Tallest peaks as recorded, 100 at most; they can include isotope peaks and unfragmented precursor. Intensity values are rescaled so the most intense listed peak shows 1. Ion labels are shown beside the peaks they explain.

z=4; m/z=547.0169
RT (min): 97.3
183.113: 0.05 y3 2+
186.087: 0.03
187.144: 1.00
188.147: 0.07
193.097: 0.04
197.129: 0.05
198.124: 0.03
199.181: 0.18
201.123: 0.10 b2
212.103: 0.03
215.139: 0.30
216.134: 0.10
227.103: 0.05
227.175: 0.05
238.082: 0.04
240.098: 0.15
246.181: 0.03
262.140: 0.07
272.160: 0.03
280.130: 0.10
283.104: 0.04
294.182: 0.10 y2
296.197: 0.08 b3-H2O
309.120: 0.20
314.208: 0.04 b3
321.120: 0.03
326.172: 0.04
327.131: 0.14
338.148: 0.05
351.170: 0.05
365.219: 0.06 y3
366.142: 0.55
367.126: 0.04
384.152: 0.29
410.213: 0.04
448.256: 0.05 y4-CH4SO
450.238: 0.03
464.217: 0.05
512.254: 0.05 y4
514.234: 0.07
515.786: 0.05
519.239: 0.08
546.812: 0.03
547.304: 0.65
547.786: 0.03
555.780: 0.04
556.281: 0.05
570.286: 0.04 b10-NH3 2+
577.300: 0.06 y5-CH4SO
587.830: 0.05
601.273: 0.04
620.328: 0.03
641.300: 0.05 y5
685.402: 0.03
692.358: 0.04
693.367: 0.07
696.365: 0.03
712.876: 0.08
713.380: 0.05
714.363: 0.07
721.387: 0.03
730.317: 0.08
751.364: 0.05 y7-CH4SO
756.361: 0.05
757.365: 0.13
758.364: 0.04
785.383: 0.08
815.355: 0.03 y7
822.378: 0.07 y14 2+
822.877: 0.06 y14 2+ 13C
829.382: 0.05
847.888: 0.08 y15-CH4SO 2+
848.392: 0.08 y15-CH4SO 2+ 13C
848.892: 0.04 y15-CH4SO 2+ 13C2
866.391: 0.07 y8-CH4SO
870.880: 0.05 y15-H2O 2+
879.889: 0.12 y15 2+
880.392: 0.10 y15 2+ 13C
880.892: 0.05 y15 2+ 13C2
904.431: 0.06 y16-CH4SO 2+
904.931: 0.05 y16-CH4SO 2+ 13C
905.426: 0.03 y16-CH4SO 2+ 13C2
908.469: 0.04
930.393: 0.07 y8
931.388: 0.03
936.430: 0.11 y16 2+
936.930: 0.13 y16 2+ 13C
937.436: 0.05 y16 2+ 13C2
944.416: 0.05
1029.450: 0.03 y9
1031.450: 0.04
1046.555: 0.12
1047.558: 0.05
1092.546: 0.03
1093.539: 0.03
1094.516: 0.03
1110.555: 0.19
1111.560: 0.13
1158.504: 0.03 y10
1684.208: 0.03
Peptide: VTLIDGKYHEVDSSEM(+15.99)AFK, secure
Precursor error: -1.1 ppm; Intensity explained: 23%; Backbone bonds with an ion: 12 of 18; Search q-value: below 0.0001; Species: Chlorobaculum tepidum; Neutral mass: 2184.038 Da; Order taken from the database: V1-T2, G6-H9, F18-K19
Probably co-isolated: TLVSKPEVGTIYM(+15.99)GK (3+, m/z 546.96): b2 215.14, y3 351.17, y4 514.23, y7 785.38, y10 1110.56

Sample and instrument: Source organism: Chlorobaculum tepidum TLS. Sample details: material: whole cell lysate; time: 20 hours post incubation. The protein sample was treated with trypsin for digestion. The peptide ions were fragmented by HCD.